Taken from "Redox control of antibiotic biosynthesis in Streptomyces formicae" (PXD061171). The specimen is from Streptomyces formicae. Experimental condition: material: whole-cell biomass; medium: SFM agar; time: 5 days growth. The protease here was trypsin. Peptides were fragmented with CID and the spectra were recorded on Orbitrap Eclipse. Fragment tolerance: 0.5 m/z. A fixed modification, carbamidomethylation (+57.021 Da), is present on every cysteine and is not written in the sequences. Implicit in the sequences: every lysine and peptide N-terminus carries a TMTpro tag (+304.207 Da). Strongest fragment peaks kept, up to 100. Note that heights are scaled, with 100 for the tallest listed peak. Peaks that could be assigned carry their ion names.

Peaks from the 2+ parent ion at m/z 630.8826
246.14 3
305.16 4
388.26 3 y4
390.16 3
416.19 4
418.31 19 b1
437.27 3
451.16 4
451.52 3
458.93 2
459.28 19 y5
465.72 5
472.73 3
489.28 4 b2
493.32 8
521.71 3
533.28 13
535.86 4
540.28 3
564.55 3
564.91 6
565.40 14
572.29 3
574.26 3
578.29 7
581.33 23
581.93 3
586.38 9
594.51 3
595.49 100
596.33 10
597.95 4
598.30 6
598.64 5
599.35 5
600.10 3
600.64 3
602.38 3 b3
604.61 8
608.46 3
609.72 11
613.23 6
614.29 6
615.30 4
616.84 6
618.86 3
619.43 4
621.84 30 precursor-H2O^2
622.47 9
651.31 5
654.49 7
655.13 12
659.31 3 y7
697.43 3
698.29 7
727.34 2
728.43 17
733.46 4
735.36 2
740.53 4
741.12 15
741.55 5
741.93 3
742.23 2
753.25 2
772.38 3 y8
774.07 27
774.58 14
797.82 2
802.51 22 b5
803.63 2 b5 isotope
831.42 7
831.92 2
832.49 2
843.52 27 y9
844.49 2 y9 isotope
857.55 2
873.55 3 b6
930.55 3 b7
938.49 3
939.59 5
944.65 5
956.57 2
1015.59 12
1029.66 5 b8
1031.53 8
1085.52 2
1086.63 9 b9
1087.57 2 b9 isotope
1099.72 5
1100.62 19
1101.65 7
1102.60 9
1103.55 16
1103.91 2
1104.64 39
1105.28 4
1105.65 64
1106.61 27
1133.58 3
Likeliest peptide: IALAEAGVGR
How sure: high, 99%
Alternatives: -
Mods: only the fixed ones; Monoisotopic mass: 1259.7522 Da; Precursor mass error: -1.3 ppm; Backbone bonds with an ion: 8 of 9; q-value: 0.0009; Source protein: Polyketide chain length factor (KY5_6668c, A0A291QJK1)